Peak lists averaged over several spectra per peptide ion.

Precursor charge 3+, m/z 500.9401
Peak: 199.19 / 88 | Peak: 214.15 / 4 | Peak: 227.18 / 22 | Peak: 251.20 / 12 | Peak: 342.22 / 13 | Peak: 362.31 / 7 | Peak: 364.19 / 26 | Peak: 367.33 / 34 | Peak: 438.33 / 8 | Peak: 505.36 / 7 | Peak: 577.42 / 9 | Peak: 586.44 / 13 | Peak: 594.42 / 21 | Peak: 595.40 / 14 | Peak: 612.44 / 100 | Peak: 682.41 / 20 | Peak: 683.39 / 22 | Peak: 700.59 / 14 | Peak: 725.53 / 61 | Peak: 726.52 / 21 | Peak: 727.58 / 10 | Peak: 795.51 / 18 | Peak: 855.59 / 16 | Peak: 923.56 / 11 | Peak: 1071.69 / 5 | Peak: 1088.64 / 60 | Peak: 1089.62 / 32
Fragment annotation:
- 594.42: y5-H2O
- 612.44: y5
- 725.53: y6
- 726.52: y6 iso1
- 923.56: y8-H2O
- 1071.69: y9-NH3
- 1088.64: y9
- 1089.62: y9 iso1
Peptide call: ADLIFSEIHSQIK
ID confidence: 90%
Other contenders: none in contention
PTMs: none; Formula: C68H109N17O21; Explained intensity: 47%; Bonds covered: 3 of 12; Residues whose order the peaks leave open: A1-I4, F5-E7, H9-K13

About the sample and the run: The biological source of the sample is Zea mays. The experiment used HCD for fragmentation. Low-resolution MS/MS; allow 0.5 m/z on fragment masses.